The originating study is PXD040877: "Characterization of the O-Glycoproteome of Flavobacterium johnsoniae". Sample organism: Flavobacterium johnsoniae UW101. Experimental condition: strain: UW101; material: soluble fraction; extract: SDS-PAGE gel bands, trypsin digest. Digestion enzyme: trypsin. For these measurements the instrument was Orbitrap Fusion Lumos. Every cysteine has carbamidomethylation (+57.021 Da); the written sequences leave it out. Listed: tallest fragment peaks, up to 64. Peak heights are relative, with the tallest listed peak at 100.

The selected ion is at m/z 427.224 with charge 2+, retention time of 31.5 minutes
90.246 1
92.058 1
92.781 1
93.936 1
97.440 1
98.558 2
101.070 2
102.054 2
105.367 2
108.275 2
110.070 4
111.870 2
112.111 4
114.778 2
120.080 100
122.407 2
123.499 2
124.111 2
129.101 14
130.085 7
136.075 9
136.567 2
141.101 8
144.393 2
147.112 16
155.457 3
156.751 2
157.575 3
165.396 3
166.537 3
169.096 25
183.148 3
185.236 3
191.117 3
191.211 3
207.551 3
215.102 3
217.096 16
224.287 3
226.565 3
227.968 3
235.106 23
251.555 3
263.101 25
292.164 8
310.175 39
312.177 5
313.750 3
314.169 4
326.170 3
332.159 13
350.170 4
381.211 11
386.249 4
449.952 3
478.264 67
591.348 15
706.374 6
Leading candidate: FDIPAYK (near certain)
Mods: none; Formula: C42H60N8O11; Theoretical neutral mass: 852.4382 Da; Share of listed intensity explained: 76%; Cleavages seen: 6 of 6; Source protein: N-acetylneuraminate synthase (Fjoh_0305, A5FN74); Order not shown by the fragments: none
What each peak is: immonium F at 120.080 | y1-H2O at 129.101 | y1-NH3 at 130.085 | immonium Y at 136.075 | int. PA-CO at 141.101 | y1 at 147.112 | int. PA at 169.096 | a2 at 235.106 | b2 at 263.101 | y2-H2O at 292.164 | y2 at 310.175 | int. DIP at 326.170 | int. PAY at 332.159 | y3 at 381.211 | y4 at 478.264 | y5 at 591.348 | y6 at 706.374